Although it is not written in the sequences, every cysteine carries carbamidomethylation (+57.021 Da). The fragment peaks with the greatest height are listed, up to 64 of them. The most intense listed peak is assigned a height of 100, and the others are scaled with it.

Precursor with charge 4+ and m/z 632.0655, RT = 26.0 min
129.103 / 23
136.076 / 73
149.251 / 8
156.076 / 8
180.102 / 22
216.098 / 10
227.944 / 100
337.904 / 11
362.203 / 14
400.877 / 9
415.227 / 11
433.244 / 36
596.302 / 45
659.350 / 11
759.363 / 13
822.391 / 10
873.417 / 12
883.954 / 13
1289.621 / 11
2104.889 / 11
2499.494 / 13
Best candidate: IM(+15.99)KAQAYQTGKDISTNYYASQK, probability 0.90
Modifications: oxidation on M2
Molecular formula: C110H173N29O37S
Monoisotopic mass: 2524.2268 Da
Precursor mass error: +2.4 ppm
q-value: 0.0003
Observed mass: 2524.233 Da
Peaks accounted for:
| m/z | ion |
|---|---|
| 129.103 | y1-H2O |
| 136.076 | Y immonium |
| 216.098 | int TN |
| 362.203 | y3 |
| 415.227 | y4-H2O |
| 433.244 | y4 |
| 596.302 | y5 |
| 659.350 | b6 |
| 759.363 | y6 |
| 873.417 | y7 |
| 883.954 | b16++ |
| 1289.621 | y11 |

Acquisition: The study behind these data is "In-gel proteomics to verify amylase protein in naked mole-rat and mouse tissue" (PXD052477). The study's record names Mus musculus and Heterocephalus glaber. The enzyme used for digestion was trypsin. The instrument in this experiment was Orbitrap Exploris 480; ions were fragmented by HCD.